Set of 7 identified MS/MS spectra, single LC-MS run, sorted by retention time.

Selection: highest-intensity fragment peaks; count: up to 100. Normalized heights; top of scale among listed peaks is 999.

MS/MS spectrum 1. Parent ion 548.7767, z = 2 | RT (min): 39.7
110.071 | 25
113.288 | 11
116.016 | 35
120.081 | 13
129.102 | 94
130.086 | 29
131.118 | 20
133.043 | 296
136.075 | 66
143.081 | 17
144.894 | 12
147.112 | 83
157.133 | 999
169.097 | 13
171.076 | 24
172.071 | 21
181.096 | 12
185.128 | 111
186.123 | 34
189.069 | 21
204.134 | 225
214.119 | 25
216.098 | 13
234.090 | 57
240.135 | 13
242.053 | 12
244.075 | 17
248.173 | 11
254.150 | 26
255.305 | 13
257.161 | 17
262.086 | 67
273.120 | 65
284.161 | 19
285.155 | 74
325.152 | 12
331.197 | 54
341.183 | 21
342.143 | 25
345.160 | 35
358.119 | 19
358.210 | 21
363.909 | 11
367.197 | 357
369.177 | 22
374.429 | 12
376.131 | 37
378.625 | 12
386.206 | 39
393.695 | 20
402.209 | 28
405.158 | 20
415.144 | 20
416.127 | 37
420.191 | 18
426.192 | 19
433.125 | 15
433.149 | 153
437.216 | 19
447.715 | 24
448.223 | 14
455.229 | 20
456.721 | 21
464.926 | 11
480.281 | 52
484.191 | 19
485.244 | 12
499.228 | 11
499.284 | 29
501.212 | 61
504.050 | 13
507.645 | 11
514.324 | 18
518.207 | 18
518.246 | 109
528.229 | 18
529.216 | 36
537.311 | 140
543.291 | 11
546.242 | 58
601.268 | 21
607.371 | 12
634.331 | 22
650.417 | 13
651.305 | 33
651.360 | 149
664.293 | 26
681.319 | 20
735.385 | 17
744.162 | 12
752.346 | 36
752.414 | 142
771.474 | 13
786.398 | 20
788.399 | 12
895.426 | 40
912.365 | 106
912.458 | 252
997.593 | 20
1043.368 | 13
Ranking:
  AIC[+57.0215]TNGLYGK 99%
Explained intensity: 56%
Backbone bonds with an ion: 6 of 9
Measured neutral mass: 1095.539 Da
Annotation: y1-H2O = 129.102, y1-NH3 = 130.086, C(cam) immonium = 133.043, Y immonium = 136.075, y1 = 147.112, a2 = 157.133, internal NG = 172.071, b2 = 185.128, y2-H2O = 186.123, y2 = 204.134, internal TN = 216.098, internal C[+57.0215]T-CO = 234.090, internal C[+57.0215]T-H2O = 244.075, internal C[+57.0215]T = 262.086, internal TNG = 273.120, internal NGL = 285.155, b3 = 345.160, internal C[+57.0215]TN-H2O = 358.119, y3 = 367.197, internal C[+57.0215]TN = 376.131, internal TNGL = 386.206, internal C[+57.0215]TNG = 433.149, y8-H2O++ = 447.715, y4 = 480.281

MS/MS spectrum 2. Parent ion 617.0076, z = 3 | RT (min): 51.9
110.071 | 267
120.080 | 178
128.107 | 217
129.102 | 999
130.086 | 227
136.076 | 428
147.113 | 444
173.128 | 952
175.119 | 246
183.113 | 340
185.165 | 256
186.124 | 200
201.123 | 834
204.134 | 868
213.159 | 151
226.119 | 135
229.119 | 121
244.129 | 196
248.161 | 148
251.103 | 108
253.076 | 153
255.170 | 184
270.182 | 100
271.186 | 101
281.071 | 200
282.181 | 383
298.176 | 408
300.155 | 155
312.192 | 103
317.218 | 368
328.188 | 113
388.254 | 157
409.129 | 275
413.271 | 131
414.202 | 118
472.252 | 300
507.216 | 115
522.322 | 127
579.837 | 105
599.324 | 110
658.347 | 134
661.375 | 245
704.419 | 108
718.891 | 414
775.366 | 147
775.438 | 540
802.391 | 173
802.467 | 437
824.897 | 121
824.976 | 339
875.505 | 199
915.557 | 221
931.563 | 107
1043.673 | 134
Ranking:
  VTVLDYDKIGKNDAIGK 99%
Explained intensity: 45%
Backbone bonds with an ion: 5 of 16
Measured neutral mass: 1848.001 Da
Annotation: y1-H2O = 129.102, y1-NH3 = 130.086, Y immonium = 136.076, y1 = 147.113, a2 = 173.128, b2-H2O = 183.113, y2-H2O = 186.124, b2 = 201.123, y2 = 204.134, b3-H2O = 282.181, internal DAI = 300.155, y3 = 317.218, internal VLD = 328.188, y4 = 388.254

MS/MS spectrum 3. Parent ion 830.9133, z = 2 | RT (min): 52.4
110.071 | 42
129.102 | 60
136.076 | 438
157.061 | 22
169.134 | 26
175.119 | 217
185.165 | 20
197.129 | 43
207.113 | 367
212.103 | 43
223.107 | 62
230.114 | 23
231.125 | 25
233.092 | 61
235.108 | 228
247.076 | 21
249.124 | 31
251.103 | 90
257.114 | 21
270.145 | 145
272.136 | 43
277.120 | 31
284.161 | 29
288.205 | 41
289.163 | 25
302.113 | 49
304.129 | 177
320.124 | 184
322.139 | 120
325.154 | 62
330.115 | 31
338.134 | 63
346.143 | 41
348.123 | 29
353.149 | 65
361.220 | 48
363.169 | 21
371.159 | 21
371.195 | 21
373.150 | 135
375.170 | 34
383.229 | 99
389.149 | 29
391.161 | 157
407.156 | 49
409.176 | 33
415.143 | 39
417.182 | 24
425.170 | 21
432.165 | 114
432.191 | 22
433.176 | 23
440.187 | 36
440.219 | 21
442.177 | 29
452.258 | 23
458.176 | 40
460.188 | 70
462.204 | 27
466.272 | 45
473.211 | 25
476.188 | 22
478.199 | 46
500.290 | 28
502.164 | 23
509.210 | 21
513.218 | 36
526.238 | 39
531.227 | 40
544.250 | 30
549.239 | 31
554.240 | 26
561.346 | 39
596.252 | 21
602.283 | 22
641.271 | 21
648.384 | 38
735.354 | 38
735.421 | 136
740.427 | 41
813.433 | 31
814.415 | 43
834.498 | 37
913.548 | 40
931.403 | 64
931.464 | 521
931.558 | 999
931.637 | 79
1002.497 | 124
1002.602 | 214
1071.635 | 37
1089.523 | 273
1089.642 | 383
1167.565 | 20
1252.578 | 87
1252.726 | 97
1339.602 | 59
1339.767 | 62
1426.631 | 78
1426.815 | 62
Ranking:
  AYSSYSAPVSSSLSVR 90%
Explained intensity: 27%
Backbone bonds with an ion: 7 of 15
Measured neutral mass: 1659.812 Da
Annotation: Y immonium = 136.076, y1 = 175.119, a2 = 207.113, b2 = 235.108, internal PVS = 284.161, b3-H2O = 304.129, internal YSS-H2O = 320.124, b3 = 322.139, internal YSS = 338.134, y3 = 361.220, internal PVSS = 371.195, b4-H2O = 391.161, b4 = 409.176, internal SSYS = 425.170, y9++ = 466.272, y5 = 561.346

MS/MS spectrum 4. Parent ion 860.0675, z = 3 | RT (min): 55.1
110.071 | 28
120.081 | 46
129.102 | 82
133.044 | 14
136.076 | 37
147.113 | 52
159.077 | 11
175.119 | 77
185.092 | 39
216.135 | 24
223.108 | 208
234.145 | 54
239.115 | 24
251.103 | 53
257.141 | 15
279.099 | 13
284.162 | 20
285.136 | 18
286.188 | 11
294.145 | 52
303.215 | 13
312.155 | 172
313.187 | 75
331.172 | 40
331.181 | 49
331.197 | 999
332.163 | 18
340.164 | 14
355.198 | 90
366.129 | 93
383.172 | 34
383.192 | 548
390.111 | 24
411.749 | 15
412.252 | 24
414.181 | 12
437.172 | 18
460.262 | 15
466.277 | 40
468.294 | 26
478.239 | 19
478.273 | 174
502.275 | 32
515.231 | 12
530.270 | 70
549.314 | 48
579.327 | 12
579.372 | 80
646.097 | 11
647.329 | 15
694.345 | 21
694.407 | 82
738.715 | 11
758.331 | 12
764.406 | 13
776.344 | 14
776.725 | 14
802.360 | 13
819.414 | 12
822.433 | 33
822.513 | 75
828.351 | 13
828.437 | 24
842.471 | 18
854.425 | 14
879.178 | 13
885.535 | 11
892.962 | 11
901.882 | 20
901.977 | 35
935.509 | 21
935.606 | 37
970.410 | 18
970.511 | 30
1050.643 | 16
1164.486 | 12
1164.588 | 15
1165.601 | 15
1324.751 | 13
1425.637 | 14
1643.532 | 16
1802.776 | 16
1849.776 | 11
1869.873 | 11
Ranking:
  SYDATTHFETTC[+57.0215]NDIKDIYKR 90%
Explained intensity: 18%
Backbone bonds with an ion: 9 of 20
Measured neutral mass: 2577.181 Da
Annotation: H immonium = 110.071, F immonium = 120.081, C(cam) immonium = 133.044, Y immonium = 136.076, y1 = 175.119, a2 = 223.108, b2 = 251.103, y2-NH3 = 286.188, y2 = 303.215, b3 = 366.129, y6++ = 411.749, b4 = 437.172, y3 = 466.277, y7++ = 468.294, y4 = 579.372, y13-H2O++ = 819.414

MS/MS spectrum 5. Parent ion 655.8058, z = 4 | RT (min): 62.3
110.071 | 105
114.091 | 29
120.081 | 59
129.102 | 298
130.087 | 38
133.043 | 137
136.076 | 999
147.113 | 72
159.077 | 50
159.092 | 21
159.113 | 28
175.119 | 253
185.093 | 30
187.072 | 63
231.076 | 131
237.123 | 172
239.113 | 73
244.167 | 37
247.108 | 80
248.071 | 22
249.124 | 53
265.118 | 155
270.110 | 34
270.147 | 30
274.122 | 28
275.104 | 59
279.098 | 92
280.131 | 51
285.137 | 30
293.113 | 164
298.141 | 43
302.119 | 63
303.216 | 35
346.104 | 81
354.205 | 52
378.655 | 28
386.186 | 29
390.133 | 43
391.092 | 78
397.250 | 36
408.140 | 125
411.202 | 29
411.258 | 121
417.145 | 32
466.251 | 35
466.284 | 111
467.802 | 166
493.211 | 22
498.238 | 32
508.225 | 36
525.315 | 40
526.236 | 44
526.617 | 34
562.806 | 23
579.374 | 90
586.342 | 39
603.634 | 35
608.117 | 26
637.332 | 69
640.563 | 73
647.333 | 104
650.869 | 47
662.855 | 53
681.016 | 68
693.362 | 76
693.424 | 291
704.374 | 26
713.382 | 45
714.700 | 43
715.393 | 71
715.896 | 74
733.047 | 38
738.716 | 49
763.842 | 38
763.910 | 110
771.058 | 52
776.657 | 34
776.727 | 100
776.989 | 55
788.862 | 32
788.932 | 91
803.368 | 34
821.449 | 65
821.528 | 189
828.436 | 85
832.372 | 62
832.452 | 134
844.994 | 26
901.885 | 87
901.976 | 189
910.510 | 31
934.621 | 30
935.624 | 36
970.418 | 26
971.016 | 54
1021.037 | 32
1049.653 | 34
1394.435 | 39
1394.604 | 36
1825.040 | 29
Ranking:
  [+42.0106]-SYDATTHFETTC[+57.0215]NDIKDIYKR 90%
Explained intensity: 28%
Backbone bonds with an ion: 4 of 20
Measured neutral mass: 2619.194 Da
Annotation: H immonium = 110.071, F immonium = 120.081, C(cam) immonium = 133.043, Y immonium = 136.076, y1 = 175.119, a2 = 265.118, b2-H2O = 275.104, b2 = 293.113, y2 = 303.216, internal THF = 386.186, b3-H2O = 390.133, b3 = 408.140

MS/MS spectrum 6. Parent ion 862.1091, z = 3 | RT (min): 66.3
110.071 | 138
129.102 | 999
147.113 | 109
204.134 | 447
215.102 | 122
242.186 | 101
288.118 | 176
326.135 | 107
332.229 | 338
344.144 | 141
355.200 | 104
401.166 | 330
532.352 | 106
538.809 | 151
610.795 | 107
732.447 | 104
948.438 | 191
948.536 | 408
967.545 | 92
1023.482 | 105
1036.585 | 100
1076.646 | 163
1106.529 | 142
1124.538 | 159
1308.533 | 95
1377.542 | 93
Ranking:
  [+42.0106]-ATEGLHENETLASLKSEAESLKGK 90%
Explained intensity: 57%
Backbone bonds with an ion: 6 of 23
Measured neutral mass: 2583.305 Da
Annotation: H immonium = 110.071, y1-H2O = 129.102, y1 = 147.113, y2 = 204.134, b2 = 215.102, internal TEG = 288.118, b3-H2O = 326.135, y3 = 332.229, b3 = 344.144, b4 = 401.166

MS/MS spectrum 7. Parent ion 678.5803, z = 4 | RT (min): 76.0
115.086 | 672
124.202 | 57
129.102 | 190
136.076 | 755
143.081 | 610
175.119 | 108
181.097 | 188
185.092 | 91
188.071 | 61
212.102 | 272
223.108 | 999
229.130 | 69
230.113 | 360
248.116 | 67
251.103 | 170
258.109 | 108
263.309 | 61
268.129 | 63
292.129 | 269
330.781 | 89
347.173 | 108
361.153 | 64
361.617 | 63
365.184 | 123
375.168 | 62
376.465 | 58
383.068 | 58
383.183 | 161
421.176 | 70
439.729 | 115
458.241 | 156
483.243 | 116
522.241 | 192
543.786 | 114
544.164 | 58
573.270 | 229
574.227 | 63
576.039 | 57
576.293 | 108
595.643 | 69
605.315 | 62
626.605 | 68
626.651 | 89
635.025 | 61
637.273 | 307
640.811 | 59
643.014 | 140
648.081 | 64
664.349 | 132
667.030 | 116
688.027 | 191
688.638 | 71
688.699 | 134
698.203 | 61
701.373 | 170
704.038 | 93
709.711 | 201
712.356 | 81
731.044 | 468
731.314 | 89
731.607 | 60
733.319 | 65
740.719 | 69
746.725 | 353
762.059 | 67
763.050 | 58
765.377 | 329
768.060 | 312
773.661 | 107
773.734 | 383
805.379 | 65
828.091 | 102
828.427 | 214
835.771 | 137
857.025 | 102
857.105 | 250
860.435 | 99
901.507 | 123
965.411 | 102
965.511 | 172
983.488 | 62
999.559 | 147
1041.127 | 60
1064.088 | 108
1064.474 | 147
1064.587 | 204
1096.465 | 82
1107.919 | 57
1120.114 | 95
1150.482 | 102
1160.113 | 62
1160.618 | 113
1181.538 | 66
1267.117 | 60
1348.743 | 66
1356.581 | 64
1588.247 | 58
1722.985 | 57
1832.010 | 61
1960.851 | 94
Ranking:
  AASYQEALARLEEEGQSLKDEM[+15.9949]AR 90%
Explained intensity: 36%
Backbone bonds with an ion: 13 of 23
Measured neutral mass: 2710.292 Da
Annotation: a2 = 115.086, Y immonium = 136.076, b2 = 143.081, y1 = 175.119, b3-H2O = 212.102, y2-NH3 = 229.130, b3 = 230.113, y9+++ = 365.184, b4-H2O = 375.168, y6++ = 383.183, internal YQE = 421.176, y7++ = 439.729, y4-CH4SO = 458.241, y8++ = 483.243, y4 = 522.241, y5-CH4SO = 573.270, y16+++ = 626.651, y5 = 637.273, y17+++ = 664.349, y18+++ = 688.027, y19+++ = 731.044, y7-H2O = 860.435

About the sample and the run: Source species: Homo sapiens. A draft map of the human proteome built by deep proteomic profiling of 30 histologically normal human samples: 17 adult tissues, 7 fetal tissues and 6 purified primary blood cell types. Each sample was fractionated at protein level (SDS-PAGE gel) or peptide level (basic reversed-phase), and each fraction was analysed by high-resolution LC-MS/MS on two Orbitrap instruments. Recorded for this sample: clinical group: histologically normal; time: adult; material: frontal cortex; extract: basic reversed-phase peptide fractionation; method: basic reversed-phase fractionation, LTQ Orbitrap Elite; fraction: 19. The data were collected using HCD fragmentation.